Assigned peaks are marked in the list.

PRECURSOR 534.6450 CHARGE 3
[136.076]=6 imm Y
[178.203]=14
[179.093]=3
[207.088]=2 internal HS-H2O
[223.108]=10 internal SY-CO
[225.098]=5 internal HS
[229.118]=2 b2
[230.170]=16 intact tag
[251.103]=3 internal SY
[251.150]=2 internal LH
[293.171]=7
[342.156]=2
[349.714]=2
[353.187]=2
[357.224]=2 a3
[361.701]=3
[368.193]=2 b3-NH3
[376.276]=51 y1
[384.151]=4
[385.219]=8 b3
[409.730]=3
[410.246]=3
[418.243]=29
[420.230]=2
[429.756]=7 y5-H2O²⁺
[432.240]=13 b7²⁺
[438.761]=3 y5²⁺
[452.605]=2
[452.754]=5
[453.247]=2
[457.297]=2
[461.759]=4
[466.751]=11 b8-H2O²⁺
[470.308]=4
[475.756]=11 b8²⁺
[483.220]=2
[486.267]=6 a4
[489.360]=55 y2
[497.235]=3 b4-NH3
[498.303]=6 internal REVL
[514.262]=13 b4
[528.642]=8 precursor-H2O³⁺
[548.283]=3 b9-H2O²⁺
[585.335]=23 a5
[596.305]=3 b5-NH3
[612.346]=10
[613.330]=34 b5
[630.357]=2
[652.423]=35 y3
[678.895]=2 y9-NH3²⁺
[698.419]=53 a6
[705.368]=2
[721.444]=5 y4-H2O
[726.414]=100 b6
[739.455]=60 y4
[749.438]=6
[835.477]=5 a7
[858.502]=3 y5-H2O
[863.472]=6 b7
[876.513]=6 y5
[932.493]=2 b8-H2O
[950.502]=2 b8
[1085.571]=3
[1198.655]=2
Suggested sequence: IDREVLHSYLK(tmt) [secure]
Modified residues: a TMT 6/10/11-plex tag on K11 | Molecular formula: C70[13C]4H121N18[15N]O20 | Calculated mass: 1600.9140 Da | Error: -0.5 ppm | Backbone bonds with an ion: 9 of 10 | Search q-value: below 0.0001 | Protein's organism: Mus musculus | Precursor neutral mass: 1600.913 Da

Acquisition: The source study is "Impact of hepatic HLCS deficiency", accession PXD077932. Sample from Mus musculus. Proteolytic enzyme: trypsin. Instrument used: Orbitrap Fusion Lumos. Fragmentation used: HCD.